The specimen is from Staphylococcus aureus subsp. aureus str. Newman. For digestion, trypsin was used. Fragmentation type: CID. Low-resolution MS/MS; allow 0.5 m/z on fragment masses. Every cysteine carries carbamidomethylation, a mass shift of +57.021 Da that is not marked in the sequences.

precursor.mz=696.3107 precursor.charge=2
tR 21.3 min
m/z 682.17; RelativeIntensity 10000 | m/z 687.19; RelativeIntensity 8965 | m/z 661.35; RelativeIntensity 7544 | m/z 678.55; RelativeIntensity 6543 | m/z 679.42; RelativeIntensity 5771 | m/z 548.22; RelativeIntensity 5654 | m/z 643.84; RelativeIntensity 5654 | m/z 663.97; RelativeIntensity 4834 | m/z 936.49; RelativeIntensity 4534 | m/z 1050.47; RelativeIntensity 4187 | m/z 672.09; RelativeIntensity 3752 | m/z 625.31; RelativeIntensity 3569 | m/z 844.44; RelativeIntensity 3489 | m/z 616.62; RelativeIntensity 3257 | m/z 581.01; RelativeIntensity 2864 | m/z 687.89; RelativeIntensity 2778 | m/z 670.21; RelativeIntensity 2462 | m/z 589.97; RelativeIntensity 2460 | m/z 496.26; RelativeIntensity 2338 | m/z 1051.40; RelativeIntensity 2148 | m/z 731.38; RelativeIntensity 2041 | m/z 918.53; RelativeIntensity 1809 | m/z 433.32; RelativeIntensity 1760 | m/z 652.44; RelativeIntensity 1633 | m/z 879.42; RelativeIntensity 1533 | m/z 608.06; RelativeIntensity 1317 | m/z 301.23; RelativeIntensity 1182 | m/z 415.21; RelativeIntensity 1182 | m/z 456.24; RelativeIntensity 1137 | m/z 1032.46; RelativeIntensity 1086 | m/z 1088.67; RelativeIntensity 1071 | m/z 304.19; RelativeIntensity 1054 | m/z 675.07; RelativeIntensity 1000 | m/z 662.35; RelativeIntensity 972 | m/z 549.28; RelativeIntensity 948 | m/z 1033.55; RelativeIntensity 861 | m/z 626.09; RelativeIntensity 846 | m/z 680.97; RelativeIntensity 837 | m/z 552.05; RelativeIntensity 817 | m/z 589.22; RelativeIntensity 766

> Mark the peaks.
687.19 → precursor-H2O^2
661.35 → y5
548.22 → y4
936.49 → y7
1050.47 → y8
625.31 → y10^2
844.44 → b8
589.97 → y9^2
496.26 → b6-NH3
1051.40 → y8 M+1
731.38 → b7
433.32 → y3
879.42 → y6
415.21 → y3-H2O
456.24 → b5
1032.46 → y8-H2O
304.19 → y2
662.35 → y5 M+1
549.28 → y4 M+1
1033.55 → y8-H2O M+1

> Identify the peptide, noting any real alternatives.
AAAQNGW[Dioxidation]IDEER
P(correct): 0.90

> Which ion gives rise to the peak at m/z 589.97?
It is y9^2 at m/z 589.97: the last 9 residues (QNGWIDEER), charge 2+.